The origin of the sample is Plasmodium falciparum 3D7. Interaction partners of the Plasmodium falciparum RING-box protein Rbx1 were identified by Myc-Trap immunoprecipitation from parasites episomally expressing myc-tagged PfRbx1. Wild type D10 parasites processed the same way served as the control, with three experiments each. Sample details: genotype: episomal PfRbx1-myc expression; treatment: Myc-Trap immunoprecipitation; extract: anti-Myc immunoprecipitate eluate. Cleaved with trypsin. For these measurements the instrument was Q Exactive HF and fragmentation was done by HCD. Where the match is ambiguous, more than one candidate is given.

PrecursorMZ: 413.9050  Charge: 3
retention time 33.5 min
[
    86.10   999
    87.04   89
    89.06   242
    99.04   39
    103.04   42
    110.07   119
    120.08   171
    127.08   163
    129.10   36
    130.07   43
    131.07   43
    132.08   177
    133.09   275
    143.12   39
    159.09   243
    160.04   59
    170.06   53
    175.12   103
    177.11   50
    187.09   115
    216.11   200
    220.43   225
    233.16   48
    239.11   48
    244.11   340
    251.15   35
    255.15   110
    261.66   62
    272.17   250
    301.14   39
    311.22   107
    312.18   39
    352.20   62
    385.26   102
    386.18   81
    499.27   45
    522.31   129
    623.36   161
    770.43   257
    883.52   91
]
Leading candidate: IGWIFTHLPR
P(correct): 99%
Calculated mass: 1238.6924 Da; Precursor mass error: +0.6 ppm; Intensity explained: 67%; Cleavages seen: 7 of 9; From protein: Nuclear protein localization protein 4, putative (PF3D7_0507700, Q8I426); Residues whose order the peaks leave open: I1-W3
Fragment annotation:
imm. L/I 86.10
imm. H 110.07
imm. F 120.08
a2 143.12
imm. W 159.09
y1 175.12
int. GW-CO 216.11
int. TH 239.11
int. GW 244.11
int. HL 251.15
y2-NH3 255.15
y4++ 261.66
y2 272.17
y5++ 312.18
int. THL 352.20
y3 385.26
int. FTH 386.18
int. IFTH 499.27
y4 522.31
y5 623.36
y6 770.43
y7 883.52